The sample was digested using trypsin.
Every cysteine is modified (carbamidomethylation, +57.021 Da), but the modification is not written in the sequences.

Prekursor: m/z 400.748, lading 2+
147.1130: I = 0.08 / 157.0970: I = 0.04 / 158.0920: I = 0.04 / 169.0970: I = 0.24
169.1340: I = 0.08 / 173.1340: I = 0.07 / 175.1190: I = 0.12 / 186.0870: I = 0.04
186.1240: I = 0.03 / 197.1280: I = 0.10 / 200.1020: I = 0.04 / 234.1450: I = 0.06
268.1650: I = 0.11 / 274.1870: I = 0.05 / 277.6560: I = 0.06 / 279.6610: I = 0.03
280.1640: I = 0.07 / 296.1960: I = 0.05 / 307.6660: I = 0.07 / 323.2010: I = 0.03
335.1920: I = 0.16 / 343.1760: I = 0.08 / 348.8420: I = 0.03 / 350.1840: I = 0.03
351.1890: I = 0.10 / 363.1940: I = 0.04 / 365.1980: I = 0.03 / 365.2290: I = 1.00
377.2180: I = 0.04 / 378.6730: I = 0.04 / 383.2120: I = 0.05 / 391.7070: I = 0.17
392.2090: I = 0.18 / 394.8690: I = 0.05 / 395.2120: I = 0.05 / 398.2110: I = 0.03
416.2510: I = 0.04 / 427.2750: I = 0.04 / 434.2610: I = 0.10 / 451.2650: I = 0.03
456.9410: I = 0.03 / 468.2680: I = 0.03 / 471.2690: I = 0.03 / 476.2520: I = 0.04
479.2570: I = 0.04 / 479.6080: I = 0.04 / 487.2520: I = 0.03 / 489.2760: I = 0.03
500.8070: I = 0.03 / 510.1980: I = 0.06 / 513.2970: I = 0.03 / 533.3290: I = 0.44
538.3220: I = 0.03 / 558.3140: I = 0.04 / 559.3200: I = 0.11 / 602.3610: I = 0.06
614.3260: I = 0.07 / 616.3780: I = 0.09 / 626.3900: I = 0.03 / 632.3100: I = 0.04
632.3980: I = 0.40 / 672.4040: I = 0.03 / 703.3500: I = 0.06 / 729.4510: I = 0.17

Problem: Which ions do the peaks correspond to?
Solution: 147.1130 [y(1)]; 234.1450 [y(2)]; 335.1920 [y(3)]; 434.2610 [y(4)]; 533.3290 [y(5)]; 632.3980 [y(6)]; 729.4510 [y(7)]; 365.2290 [y(7)^2]; 169.0970 [b(2)]; 268.1650 [b(3)]; 416.2510 [y(4)-18]; 169.1340 [int(PV-28)]; 197.1280 [int(PV)]; 296.1960 [int(PVV)]

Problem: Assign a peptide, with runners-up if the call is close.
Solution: APVVVTSK
Certainty: 99%

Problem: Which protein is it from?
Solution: phosphatidate phosphatase (TGME49_230690, S8F688), residues 427 to 434.

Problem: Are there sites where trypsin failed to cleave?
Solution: There are none.

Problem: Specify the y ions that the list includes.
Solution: y1, y2, y3, y4, y5, y6 and y7.